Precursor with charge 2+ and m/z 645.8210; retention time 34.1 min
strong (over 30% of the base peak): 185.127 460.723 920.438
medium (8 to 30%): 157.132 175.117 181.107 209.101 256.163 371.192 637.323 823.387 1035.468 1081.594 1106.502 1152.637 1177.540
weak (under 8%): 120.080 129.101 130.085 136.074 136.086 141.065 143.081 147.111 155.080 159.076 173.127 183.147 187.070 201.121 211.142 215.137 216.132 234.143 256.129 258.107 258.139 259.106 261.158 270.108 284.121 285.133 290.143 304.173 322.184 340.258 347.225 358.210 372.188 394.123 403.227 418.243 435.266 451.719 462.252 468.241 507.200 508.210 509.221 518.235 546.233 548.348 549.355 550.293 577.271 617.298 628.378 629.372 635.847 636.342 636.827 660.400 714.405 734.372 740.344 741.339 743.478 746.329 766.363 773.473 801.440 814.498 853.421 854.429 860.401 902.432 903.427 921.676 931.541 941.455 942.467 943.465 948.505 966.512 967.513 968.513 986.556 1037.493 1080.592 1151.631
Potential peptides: unidentified
Observed mass: 1289.627 Da

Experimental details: Protease: trypsin. The peptide ions were fragmented by HCD; the mass spectrometer was Orbitrap Exploris 480.